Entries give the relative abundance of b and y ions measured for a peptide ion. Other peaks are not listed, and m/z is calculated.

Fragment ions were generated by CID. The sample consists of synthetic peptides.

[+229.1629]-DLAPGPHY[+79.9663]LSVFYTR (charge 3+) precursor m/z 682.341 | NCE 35
[276.167, 4.0] y2
[343.187, 5.0] y5++
[345.197, 24.0] b1
[386.703, 2.0] y6++
[439.230, 13.0] y3
[443.245, 2.0] y7++
[458.281, 30.0] b2
[459.256, 40.0] b7++
[529.318, 80.0] b3
[564.760, 5.0] y8++
[580.771, 100.0] b8++
[586.298, 33.0] y4
[626.371, 17.0] b4
[633.289, 22.0] y9++
[637.313, 58.0] b9++
[685.367, 3.0] y5
[710.326, 11.0] y11++
[730.363, 6.0] b11++
[758.853, 84.0] y12++
[772.399, 46.0] y6
[780.445, 4.0] b6
[794.371, 13.0] y13++
[803.897, 19.0] b12++
[850.913, 14.0] y14++
[885.483, 48.0] y7
[917.504, 2.0] b7
[935.953, 6.0] b14++
[1128.513, 33.0] y8
[1160.534, 1.0] b8
[1265.571, 10.0] y9
[1362.624, 1.0] y10

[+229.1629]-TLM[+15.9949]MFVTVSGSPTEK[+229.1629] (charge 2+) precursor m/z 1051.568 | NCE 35
[331.218, 5.0] b1
[376.276, 20.0] y1
[444.302, 9.0] b2
[505.318, 6.0] y2
[591.337, 9.0] b3
[606.366, 2.0] y3
[703.419, 53.0] y4
[722.378, 9.0] b4
[790.451, 15.0] y5
[829.920, 4.0] y13++
[847.472, 45.0] y6
[869.446, 21.0] b5
[886.462, 3.0] y14++
[934.504, 100.0] y7
[968.515, 31.0] b6
[1033.573, 35.0] y8
[1069.562, 12.0] b7
[1134.620, 63.0] y9
[1168.631, 16.0] b8
[1233.689, 26.0] y10
[1255.663, 13.0] b9
[1312.684, 4.0] b10
[1380.757, 20.0] y11
[1399.716, 15.0] b11
[1511.798, 12.0] y12
[1597.817, 2.0] b13
[1658.833, 4.0] y13
[1726.859, 6.0] b14
[1771.917, 2.0] y14

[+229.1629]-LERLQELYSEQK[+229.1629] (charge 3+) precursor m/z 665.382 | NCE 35
[314.703, 15.6] b3++
[343.254, 6.7] b1
[371.245, 4.4] b4++
[376.276, 37.8] y1
[435.274, 17.8] b5++
[442.240, 2.2] y5++
[472.297, 13.3] b2
[499.795, 64.5] b6++
[504.334, 71.1] y2
[556.337, 57.8] b7++
[563.303, 4.4] y7++
[628.398, 4.4] b3
[633.377, 37.8] y3
[637.869, 80.0] b8++
[681.385, 26.7] b9++
[720.409, 100.0] y4
[741.482, 4.4] b4
[745.906, 82.2] b10++
[761.925, 31.1] y10++
[809.936, 42.2] b11++
[826.446, 17.8] y11++
[869.541, 4.4] b5
[883.472, 82.2] y5
[996.556, 31.1] y6
[998.583, 15.6] b6
[1111.667, 15.6] b7
[1125.599, 6.7] y7
[1253.657, 2.2] y8
[1274.731, 11.1] b8
[1361.763, 2.2] b9
[1366.742, 4.4] y9
[1490.805, 6.7] b10

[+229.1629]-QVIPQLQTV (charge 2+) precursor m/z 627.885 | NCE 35
[219.134, 3.0] y2
[347.193, 3.0] y3
[457.297, 2.0] b2
[460.277, 2.0] y4
[570.381, 100.0] b3
[588.335, 1.0] y5
[667.434, 2.0] b4
[685.388, 57.5] y6
[795.493, 6.1] b5
[798.472, 2.0] y7
[908.577, 8.1] b6
[1036.635, 7.1] b7

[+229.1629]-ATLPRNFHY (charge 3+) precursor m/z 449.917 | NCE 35
[182.081, 9.0] y1
[301.207, 1.0] b1
[319.140, 2.0] y2
[384.750, 3.0] b5++
[402.255, 4.0] b2
[417.206, 2.0] y6++
[441.772, 7.0] b6++
[515.339, 100.0] b3
[524.272, 2.0] y8++
[583.835, 71.0] b8++

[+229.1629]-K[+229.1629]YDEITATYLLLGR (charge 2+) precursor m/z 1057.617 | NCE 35
[345.224, 2.0] y3
[458.309, 4.0] y4
[560.840, 2.0] y10++
[571.393, 4.0] y5
[587.428, 23.0] b1
[640.369, 12.0] b7++
[682.875, 7.0] y12++
[690.892, 27.0] b8++
[734.456, 6.0] y6
[750.491, 13.0] b2
[764.406, 7.0] y13++
[772.424, 24.0] b9++
[828.966, 42.0] b10++
[835.504, 6.0] y7
[865.518, 100.0] b3
[885.508, 14.0] b11++
[906.541, 7.0] y8
[942.050, 3.0] b12++
[970.561, 9.0] b13++
[994.561, 23.0] b4
[1007.588, 16.0] y9
[1107.645, 11.0] b5
[1120.672, 20.0] y10
[1208.693, 5.0] b6
[1249.715, 69.0] y11
[1279.730, 5.0] b7
[1364.742, 12.0] y12
[1380.777, 4.0] b8
[1527.805, 27.0] y13
[1543.841, 4.0] b9
[1656.925, 5.0] b10
[1770.009, 3.0] b11
[1883.093, 1.0] b12
[1940.115, 6.0] b13

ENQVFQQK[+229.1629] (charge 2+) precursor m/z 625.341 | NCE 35
[244.093, 3.0] b2
[372.151, 16.4] b3
[376.276, 86.6] y1
[390.234, 3.0] y4++
[439.768, 4.5] y5++
[471.220, 23.9] b4
[503.798, 6.0] y6++
[504.334, 100.0] y2
[560.819, 3.0] y7++
[618.288, 13.4] b5
[632.393, 43.3] y3
[746.347, 10.4] b6
[779.461, 71.6] y4
[874.405, 6.0] b7
[878.530, 13.4] y5

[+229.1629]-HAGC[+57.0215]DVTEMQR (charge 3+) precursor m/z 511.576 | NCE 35
[175.119, 2.0] y1
[219.637, 1.0] b2++
[248.147, 4.0] b3++
[303.178, 3.0] y2
[328.163, 8.0] b4++
[332.658, 6.0] y5++
[367.229, 7.0] b1
[382.192, 2.0] y6++
[385.676, 100.0] b5++
[434.218, 14.0] y3
[435.210, 50.0] b6++
[438.266, 4.0] b2
[439.705, 2.0] y7++
[485.734, 14.0] b7++
[495.288, 9.0] b3
[550.256, 12.0] b8++
[563.261, 15.0] y4
[583.750, 1.0] y10++
[615.776, 3.0] b9++
[655.318, 2.0] b4
[664.308, 49.0] y5
[679.805, 1.0] b10++
[763.377, 8.0] y6
[770.345, 6.0] b5
[869.414, 3.0] b6
[878.404, 4.0] y7

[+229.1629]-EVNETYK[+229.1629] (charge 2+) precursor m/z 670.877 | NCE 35
[359.213, 61.4] b1
[376.276, 65.7] y1
[385.218, 2.9] y4++
[442.240, 4.3] y5++
[458.281, 34.3] b2
[491.774, 41.4] y6++
[539.339, 32.9] y2
[572.324, 25.7] b3
[640.387, 100.0] y3
[701.367, 42.8] b4
[769.429, 21.4] y4
[802.414, 22.9] b5
[883.472, 67.1] y5
[965.478, 32.9] b6
[982.541, 70.0] y6

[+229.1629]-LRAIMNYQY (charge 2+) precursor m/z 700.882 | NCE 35
[310.140, 3.0] y2
[343.254, 2.0] b1
[407.762, 2.0] b5++
[464.784, 14.0] b6++
[473.203, 2.0] y3
[499.355, 2.0] b2
[546.315, 26.0] b7++
[570.393, 2.0] b3
[587.246, 3.0] y4
[610.345, 100.0] b8++
[683.477, 14.0] b4
[814.517, 7.0] b5
[928.560, 15.0] b6
[1058.509, 2.0] y8
[1091.623, 19.0] b7
[1219.682, 4.0] b8

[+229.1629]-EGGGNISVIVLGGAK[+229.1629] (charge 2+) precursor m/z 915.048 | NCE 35
[359.213, 16.0] b1
[376.276, 34.0] y1
[416.234, 6.0] b2
[473.256, 1.0] b3
[493.334, 3.0] y8++
[504.334, 26.0] y3
[530.277, 8.0] b4
[561.356, 100.0] y4
[593.392, 2.0] y10++
[644.320, 57.0] b5
[674.440, 90.0] y5
[707.435, 3.0] y13++
[757.404, 52.0] b6
[773.508, 79.0] y6
[844.436, 45.0] b7
[886.592, 68.0] y7
[943.505, 59.0] b8
[985.661, 22.0] y8
[1056.589, 78.0] b9
[1072.693, 69.0] y9
[1155.657, 77.0] b10
[1185.777, 17.0] y10
[1268.741, 55.0] b11
[1299.820, 6.0] y11
[1325.763, 17.0] b12
[1356.841, 7.0] y12
[1382.784, 11.0] b13
[1413.863, 6.0] y13
[1453.821, 24.0] b14
[1470.884, 26.0] y14

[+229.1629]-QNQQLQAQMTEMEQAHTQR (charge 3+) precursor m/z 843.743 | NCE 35
[303.178, 7.0] y2
[358.229, 15.8] b1
[370.694, 3.5] y6++
[404.225, 22.8] y3
[472.272, 12.3] b2
[500.735, 12.3] y8++
[541.284, 49.1] y4
[565.256, 5.3] y9++
[600.330, 26.3] b3
[612.321, 40.4] y5
[615.780, 12.3] y10++
[681.300, 17.5] y11++
[728.389, 100.0] b4
[740.380, 40.4] y6
[745.330, 15.8] y12++
[780.848, 40.4] y13++
[869.422, 40.4] y7
[901.420, 12.3] y15++
[965.449, 3.5] y16++
[969.531, 61.4] b6
[1000.463, 38.6] y8
[1029.478, 8.8] y17++
[1040.569, 50.9] b7
[1063.501, 38.6] b16++
[1086.500, 8.8] y18++
[1114.025, 15.8] b17++
[1129.505, 35.1] y9
[1168.627, 40.4] b8
[1178.055, 17.5] b18++
[1230.553, 43.8] y10
[1299.668, 15.8] b9
[1361.594, 21.1] y11
[1400.715, 8.8] b10
[1489.652, 5.3] y12
[1529.758, 29.8] b11
[1560.689, 8.8] y13
[1660.798, 1.8] b12
[1789.841, 3.5] b13
[1988.937, 3.5] b15

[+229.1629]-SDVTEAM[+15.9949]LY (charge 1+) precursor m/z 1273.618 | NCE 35
[432.229, 18.0] b2
[531.298, 15.0] b3
[632.345, 15.0] b4
[743.328, 6.0] y6
[761.388, 55.0] b5
[832.425, 62.0] b6
[979.460, 60.0] b7
[1092.544, 100.0] b8